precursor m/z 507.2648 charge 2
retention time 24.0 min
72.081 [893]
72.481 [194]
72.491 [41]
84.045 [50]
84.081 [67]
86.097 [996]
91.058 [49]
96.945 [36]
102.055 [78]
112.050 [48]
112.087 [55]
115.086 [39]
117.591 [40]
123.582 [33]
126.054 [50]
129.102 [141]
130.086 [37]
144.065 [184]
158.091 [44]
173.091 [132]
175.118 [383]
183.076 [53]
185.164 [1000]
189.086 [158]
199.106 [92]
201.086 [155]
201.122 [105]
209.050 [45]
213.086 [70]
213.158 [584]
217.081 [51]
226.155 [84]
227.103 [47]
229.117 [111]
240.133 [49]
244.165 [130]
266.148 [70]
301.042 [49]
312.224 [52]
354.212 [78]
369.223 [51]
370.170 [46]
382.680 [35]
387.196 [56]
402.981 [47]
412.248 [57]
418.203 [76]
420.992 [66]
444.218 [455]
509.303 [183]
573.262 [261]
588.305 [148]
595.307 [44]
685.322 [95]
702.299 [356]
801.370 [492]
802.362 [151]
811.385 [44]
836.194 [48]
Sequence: VLVEEGPDR
Match confidence: 0.99
Monoisotopic mass: 1012.5189 Da
Precursor mass error: -3.8 ppm
Intensity explained: 66%
Bond coverage: 6 of 8
Protein: L-aspartate oxidase (nadB, A0A0K2GI08)
Stretches of unproven order: V1-L2, P7-D8
Interpreted peaks:
ion	m/z
Imm-V	72.081
Imm-E-H2O	84.045
Imm-L/I	86.097
Imm-E	102.055
Imm-R-NH3	112.087
y1-NH3	158.091
y1	175.118
a2	185.164
int VE-CO	201.122
int PD	213.086
b2	213.158
int VE	229.117
b3	312.224
y3-NH3	370.170
y3	387.196
y4	444.218
y5	573.262
y6	702.299
y7	801.370

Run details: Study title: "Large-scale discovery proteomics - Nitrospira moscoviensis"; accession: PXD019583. The sample was sourced from Nitrospira moscoviensis. Sample conditions: run type: fraction series; strain: M-1; genome: NZ_CP011801.1; material: cells; medium: NOB mineral salts medium with nitrite; setting: membrane bioreactor, steady state; extract: soluble protein fraction, high pH reversed-phase fractionated; fraction: high pH fraction 1. The protease here was trypsin. Run on Q Exactive.